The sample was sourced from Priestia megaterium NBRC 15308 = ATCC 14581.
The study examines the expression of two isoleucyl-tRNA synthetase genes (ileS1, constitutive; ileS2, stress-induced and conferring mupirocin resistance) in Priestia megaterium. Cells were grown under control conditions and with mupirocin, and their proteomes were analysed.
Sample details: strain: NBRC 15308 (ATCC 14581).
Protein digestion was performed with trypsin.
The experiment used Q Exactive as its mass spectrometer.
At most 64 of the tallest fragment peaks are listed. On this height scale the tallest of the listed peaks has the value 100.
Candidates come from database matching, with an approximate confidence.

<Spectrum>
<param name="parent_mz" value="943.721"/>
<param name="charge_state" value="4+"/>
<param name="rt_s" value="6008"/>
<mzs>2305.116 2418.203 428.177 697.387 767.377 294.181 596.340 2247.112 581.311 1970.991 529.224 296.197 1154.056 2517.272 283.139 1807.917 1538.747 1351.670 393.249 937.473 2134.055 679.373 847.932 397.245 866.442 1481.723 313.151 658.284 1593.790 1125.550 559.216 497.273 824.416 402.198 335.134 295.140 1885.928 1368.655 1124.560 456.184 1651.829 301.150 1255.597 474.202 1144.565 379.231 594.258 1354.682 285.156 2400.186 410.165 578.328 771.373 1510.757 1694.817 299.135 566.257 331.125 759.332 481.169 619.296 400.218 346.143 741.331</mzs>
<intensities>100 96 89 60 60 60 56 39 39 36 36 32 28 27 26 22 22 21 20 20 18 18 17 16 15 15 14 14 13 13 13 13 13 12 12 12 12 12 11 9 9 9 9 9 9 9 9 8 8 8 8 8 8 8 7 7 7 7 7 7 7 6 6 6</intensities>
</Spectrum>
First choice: DGKPVVTPSQDMVLGNYYLTLEREEAVGEGMVFK
Certainty: 0.99
Molecular formula: C167H263N41O54S2
Matched intensity: 77%
Cleavages seen: 21 of 33
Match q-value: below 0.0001
Taxon: Priestia megaterium
Order taken from the database: D1-K3, P8-D11, G15-N16, L21-E22, R23-E25, G28-E29, G30-M31, F33-K34
Identified fragments:
ion	m/z
y2	294.181
y3	393.249
y5	581.311
y7	767.377
y8	866.442
y9	937.473
y12	1351.670
y14	1593.790
y15^2	847.932
y16	1807.917
y17	1970.991
y18	2134.055
y20	2305.116
y21	2418.203
y22	2517.272
y30^3	1125.550
b3	301.150
b5	497.273
b6	596.340
b7	697.387
b11	1124.560
b12	1255.597
b13	1354.682
y21-H2O	2400.186
b3-H2O	283.139
b6-H2O	578.328
b7-H2O	679.373
b12-H2O^2	619.296
int(LGN)	285.156
int(PSQ-H2O)	295.140
int(PVV)	296.197
int(PSQ)	313.151
int(SQD)	331.125
int(GNY)	335.134
int(DMV)	346.143
int(PVVT)	397.245
int(PSQD)	428.177
int(QDMV)	474.202
int(PSQDM)	559.216
int(PSQDMV)	658.284